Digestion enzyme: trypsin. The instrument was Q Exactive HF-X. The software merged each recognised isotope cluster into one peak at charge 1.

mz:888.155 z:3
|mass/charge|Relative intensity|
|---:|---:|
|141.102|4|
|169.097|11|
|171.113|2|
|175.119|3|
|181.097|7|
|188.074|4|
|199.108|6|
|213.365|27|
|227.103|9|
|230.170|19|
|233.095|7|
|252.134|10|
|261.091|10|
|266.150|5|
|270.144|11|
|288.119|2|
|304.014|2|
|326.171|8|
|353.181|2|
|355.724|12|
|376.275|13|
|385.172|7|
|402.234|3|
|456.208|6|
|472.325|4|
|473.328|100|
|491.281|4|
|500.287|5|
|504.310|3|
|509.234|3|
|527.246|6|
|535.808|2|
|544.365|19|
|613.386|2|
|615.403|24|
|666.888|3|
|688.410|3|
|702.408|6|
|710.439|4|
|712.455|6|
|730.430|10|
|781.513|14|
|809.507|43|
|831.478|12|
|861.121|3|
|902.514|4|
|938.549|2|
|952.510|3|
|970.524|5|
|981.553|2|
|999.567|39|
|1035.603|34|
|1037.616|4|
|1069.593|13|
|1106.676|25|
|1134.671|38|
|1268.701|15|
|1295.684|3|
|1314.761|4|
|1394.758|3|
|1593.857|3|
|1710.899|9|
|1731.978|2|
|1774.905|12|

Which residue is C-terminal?
K = lysine.

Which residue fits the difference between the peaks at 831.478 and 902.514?
The match is alanine (A): gap 71.036, residue mass 71.037.

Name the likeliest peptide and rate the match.
MEPPASK(+229.16)VPEVPTAPATDAAPK(+229.16)
P(correct): 99%

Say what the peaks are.
y1 = 376.275, y2 = 473.328, y3 = 544.365, y4 = 615.403, y5 = 730.430, y6 = 831.478, y7 = 902.514, y8 = 999.567, y8^2 = 500.287, y9^2 = 535.808, y11 = 1268.701, y14 = 1593.857, b2 = 261.091, b7 = 970.524, b8 = 1069.593, b10 = 1295.684, b11 = 1394.758, y8-18 = 981.553, y8-18^2 = 491.281, b7-18 = 952.510, a2 = 233.095, int PA-28 = 141.102, int PA = 169.097, int PT-28 = 171.113, int PT-18 = 181.097, int PT = 199.108, int EP = 227.103, int PTA-18 = 252.134, int PPA = 266.150, int PTA = 270.144, int ATD = 288.119, int VPE = 326.171, int PPAS = 353.181, int PATD = 385.172, int PATDA = 456.208, int PATDAA = 527.246, int PASK(+229.16) = 613.386, int PPASK(+229.16) = 710.439, int PASK(+229.16)V = 712.455, int PPASK(+229.16)V = 809.507, whole tag = 230.170

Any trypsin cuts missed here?
1 missed: after K7.

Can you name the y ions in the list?
y1, y2, y3, y4, y5, y6, y7, y8, y9, y11 and y14.